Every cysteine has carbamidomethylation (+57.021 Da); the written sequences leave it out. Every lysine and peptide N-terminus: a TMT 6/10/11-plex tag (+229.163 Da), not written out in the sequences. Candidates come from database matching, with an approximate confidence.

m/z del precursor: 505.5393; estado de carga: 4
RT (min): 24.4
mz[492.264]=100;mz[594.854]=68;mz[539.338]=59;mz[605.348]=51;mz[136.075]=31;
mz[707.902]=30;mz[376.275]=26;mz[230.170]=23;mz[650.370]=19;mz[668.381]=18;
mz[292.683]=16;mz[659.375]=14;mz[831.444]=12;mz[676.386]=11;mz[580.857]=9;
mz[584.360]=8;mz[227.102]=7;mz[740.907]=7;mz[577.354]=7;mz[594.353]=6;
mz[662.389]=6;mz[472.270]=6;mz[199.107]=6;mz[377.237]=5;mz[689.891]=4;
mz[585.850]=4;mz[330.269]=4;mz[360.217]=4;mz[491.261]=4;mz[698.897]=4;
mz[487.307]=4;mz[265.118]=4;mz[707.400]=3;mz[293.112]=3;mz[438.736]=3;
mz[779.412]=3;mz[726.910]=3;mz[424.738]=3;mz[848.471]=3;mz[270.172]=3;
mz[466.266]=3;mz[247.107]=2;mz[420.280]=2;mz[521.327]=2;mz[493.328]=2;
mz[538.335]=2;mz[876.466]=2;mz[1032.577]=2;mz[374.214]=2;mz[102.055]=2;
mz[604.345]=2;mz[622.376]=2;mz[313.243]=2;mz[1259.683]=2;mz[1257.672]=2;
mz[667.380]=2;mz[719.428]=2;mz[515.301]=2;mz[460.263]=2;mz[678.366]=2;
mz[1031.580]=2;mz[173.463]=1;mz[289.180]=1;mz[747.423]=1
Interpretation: FDIPEKYEYK (99%)
Modified residues: only the fixed ones
Elemental formula: C88[13C]12H150N15[15N]3O25
Theoretical neutral mass: 2018.1333 Da
Mass error: -2.6 ppm
Protein's organism: Chaetomium thermophilum
Annotated peaks:
492.264  b2
594.854  b6++
539.338  y2
605.348  b3
136.075  imm Y
707.902  y7++
376.275  y1
230.170  intact tag
650.370  y3-H2O
668.381  y3
659.375  y6++
831.444  b5
676.386  b7++
584.360  PEK internal
227.102  PE internal
740.907  b8++
577.354  a3
472.270  y7+++
199.107  PE-CO internal
377.237  b1
585.850  b6-H2O++
698.897  y7-H2O++
487.307  EK internal
265.118  YE-CO internal
293.112  YE internal
779.412  EKYE internal
270.172  y2++
521.327  y2-H2O
876.466  PEKYE internal
102.055  imm E
667.380  b7-H2O++
747.423  PEKY internal

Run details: Sample: Thermochaetoides thermophila. Experimental condition: strain: CGMCC 3.17990; material: mycelium; medium: CCM medium; time: 3 days growth; temperature: 30, 50 and 55 °C mixed in one TMT set; fraction: 4. Digestion enzyme: trypsin. The peptide ions were fragmented by HCD; the mass spectrometer was Q Exactive Plus.